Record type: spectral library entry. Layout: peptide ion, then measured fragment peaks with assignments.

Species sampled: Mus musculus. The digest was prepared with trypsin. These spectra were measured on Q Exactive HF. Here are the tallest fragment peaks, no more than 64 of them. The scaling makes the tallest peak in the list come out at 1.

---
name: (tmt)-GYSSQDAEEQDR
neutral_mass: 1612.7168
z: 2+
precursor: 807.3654
mzs: [211.664, 175.119, 230.170, 711.125, 356.066, 408.268, 211.657, 747.327, 211.695, 211.686, 195.149, 211.691, 607.402, 867.405, 211.676, 211.670, 287.192, 211.700, 136.062, 400.056, 376.275, 758.460, 211.681, 606.308, 624.318, 450.254, 422.259, 537.288, 322.328, 121.091, 150.112]
intensities: [1.00, 0.55, 0.51, 0.43, 0.41, 0.29, 0.26, 0.26, 0.25, 0.23, 0.23, 0.22, 0.13, 0.13, 0.12, 0.12, 0.11, 0.11, 0.11, 0.10, 0.09, 0.09, 0.08, 0.07, 0.07, 0.07, 0.07, 0.07, 0.07, 0.07, 0.06]
annotation: [null, "y1", "tag ion", null, null, null, null, "y6", null, null, null, null, null, "b6", null, null, "b1", null, null, null, null, null, null, "b4-H2O", "b4", "b2", "a2", "b3", null, null, null]
P(correct): 0.99